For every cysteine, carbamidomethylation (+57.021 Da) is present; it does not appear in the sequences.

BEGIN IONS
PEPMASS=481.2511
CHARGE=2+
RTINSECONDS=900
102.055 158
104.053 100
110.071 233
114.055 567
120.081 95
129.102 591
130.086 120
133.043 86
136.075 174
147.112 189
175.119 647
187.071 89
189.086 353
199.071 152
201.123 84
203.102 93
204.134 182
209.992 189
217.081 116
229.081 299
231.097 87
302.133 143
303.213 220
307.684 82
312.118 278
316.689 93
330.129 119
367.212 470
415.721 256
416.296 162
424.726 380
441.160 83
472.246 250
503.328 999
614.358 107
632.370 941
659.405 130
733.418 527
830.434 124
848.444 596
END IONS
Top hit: (ac)-ADTESIKR
P(correct): 0.99
Monoisotopic mass: 960.4876 Da
Bond coverage: 7 of 7
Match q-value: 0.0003
Neutral mass: 960.488 Da
Fragment annotation: 102.055 imm(E), 114.055 b1, 175.119 y1, 189.086 internal DT-CO, 199.071 internal DT-H2O, 201.123 internal SI, 203.102 internal TE-CO, 217.081 internal DT, 229.081 b2, 231.097 internal TE, 302.133 a3, 303.213 y2, 307.684 y5-H2O++, 312.118 b3-H2O, 316.689 y5++, 330.129 b3, 367.212 y6++, 415.721 y7-H2O++, 416.296 y3, 424.726 y7++, 441.160 b4-H2O, 472.246 parent-H2O++, 503.328 y4, 614.358 y5-H2O, 632.370 y5, 733.418 y6, 830.434 y7-H2O, 848.444 y7

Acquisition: The specimen is from Actinia fragacea. The sample: extract: SDT buffer protein extract, trypsin digest. Protease: trypsin. MS2 spectra: HCD, acquired on Q Exactive HF.